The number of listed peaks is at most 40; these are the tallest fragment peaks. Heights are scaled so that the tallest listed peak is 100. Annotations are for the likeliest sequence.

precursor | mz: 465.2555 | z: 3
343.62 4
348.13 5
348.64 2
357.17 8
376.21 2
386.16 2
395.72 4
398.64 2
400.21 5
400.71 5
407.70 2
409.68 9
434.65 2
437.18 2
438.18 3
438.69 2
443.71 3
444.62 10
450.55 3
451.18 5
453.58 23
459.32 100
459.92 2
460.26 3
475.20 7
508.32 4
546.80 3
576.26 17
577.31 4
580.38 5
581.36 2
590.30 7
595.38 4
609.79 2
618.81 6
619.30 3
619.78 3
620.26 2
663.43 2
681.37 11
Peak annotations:
y3: 376.21
y4: 475.20
y5: 576.26
y6 2+: 357.17
b3: 580.38
b4: 681.37
b5 2+: 409.68
parent-H2O 3+: 459.32
y5 M+1: 577.31
b3 M+1: 581.36
Ranking:
* [+304.2071]-FGATHTVNSR - confident, 99%
Mods: a TMTpro tag on the N-terminus
Calculated monoisotopic mass: 1392.7435 Da
Error: +0.9 ppm
Share of listed intensity explained: 57%
Bonds covered: 5 of 9
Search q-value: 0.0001
Protein match: Formaldehyde dehydrogenase MscR, NAD/mycothiol-dependent / S-nitrosomycothiol reductase MscR (KY5_1139, A0A291Q3T2)
Position in protein: 223-232
Taxon: Streptomyces formicae
Measured neutral mass: 1392.745 Da
Order not fixed by the main ion series: F1-A3, N8-R10

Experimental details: The sample was obtained from Streptomyces formicae. Sample details: material: whole-cell biomass; medium: SFM agar; time: 5 days growth. Digestion of the proteins employed trypsin. Tandem mass spectra were obtained on Orbitrap Eclipse by means of CID fragmentation. Expect fragment mass errors of up to 0.5 m/z.